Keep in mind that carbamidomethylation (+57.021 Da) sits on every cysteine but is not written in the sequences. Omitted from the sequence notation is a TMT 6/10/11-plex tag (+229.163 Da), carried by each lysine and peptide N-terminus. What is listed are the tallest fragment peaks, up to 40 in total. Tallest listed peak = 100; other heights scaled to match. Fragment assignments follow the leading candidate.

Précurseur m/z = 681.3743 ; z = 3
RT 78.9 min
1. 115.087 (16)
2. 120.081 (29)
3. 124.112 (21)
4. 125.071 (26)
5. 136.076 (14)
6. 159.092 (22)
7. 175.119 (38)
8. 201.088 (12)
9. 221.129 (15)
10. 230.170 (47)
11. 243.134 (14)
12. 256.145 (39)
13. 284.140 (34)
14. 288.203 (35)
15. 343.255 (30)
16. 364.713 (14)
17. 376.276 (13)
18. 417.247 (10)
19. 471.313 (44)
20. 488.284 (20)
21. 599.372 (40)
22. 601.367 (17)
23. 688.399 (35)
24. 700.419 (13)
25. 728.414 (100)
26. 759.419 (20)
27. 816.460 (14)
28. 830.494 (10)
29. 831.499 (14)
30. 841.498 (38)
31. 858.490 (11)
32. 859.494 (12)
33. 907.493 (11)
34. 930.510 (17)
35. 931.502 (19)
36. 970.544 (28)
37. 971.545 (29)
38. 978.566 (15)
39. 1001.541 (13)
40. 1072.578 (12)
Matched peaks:
175.119  y1 +R
288.203  y2 +L
417.247  y3 +E
488.284  y4 +A
601.367  y5 +L
688.399  y6 +S
816.460  y7 +Q
930.510  y8 +N
1001.541  y9 +A
1072.578  y10 +A
343.255  b1 +L
471.313  b2 +Q
599.372  b3 +Q
728.414  b4 +E
841.498  b5 +L
970.544  b6 +E
700.419  a4
201.088  int(EA)
243.134  int(EL)
230.170  whole tag
971.545  b6 M+1
Putative peptide: LQQELEAANQSLAELR 0.99
Molecular formula: C84[13C]4H149N24[15N]O30
Precursor error: +0.2 ppm
Explained intensity: 63%
Protein: GRIP1-associated protein 1 (GRIPAP1, Q4V328)
Precursor neutral mass: 2041.101 Da
Residues the ladder does not order: none

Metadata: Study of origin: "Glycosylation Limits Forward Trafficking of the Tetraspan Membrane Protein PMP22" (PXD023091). The sample derives from Homo sapiens. The sample: strain: HEK293; material: cell lysate; treatment: anti-myc co-immunoprecipitation (PMP22 bait); extract: anti-myc immunoprecipitate; method: TMT 6-plex, MudPIT LC-MS/MS. Protease: trypsin. Fragmentation: HCD.